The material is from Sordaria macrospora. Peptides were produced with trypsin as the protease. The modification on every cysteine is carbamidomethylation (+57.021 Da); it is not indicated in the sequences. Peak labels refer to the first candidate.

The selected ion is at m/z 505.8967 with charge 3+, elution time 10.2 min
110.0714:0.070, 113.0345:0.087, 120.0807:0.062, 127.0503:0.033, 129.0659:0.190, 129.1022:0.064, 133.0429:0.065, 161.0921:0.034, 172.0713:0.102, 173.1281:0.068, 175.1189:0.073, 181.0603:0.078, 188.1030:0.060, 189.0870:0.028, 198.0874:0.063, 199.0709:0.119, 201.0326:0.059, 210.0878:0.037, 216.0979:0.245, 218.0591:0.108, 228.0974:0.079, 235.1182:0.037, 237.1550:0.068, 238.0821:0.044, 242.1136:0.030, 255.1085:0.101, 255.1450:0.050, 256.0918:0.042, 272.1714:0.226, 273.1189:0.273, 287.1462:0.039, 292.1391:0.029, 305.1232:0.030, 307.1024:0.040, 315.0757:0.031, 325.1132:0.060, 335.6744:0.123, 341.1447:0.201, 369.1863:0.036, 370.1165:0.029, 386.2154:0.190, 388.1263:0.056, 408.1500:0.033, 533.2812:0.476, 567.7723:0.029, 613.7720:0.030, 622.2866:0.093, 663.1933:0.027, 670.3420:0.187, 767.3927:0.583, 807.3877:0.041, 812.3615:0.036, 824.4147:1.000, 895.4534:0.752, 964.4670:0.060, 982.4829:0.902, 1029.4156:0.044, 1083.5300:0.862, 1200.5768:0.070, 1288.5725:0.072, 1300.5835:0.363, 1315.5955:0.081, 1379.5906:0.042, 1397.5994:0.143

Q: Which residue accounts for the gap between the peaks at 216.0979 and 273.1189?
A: It works out to 57.0210, which fits glycine (G) (residue mass 57.0215).

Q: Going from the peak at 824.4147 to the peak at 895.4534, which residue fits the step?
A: Here the gap is 71.0387, a match for alanine (A) with its residue mass of 71.0371.

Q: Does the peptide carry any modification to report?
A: No, none.

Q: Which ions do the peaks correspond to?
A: 110.0714 imm. H, 120.0807 imm. F, 129.0659 internal-AG, 133.0429 imm. C(cam), 161.0921 internal-TS-CO, 172.0713 internal-NG, 175.1189 y1, 188.1030 a2, 189.0870 internal-TS, 198.0874 b2-H2O, 199.0709 b2-NH3, 216.0979 b2, 218.0591 internal-GC, 235.1182 internal-PH, 255.1085 b3-H2O, 255.1450 y2-NH3, 256.0918 b3-NH3, 272.1714 y2, 273.1189 b3, 292.1391 internal-GPH, 335.6744 y5²⁺, 369.1863 y3-NH3, 386.2154 y3, 533.2812 y4, 613.7720 y11-NH3²⁺, 622.2866 y11²⁺, 670.3420 y5, 767.3927 y6, 807.3877 y7-NH3, 824.4147 y7, 895.4534 y8, 964.4670 y9-H2O, 982.4829 y9, 1083.5300 y10, 1300.5835 y12, 1397.5994 y13-NH3

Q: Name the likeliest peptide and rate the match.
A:
1. TNGCTSAGPHFNPR	confident, 99%

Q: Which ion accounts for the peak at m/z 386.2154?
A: The peak at m/z 386.2154 belongs to y3, i.e. the last 3 residues (NPR), charge 1+.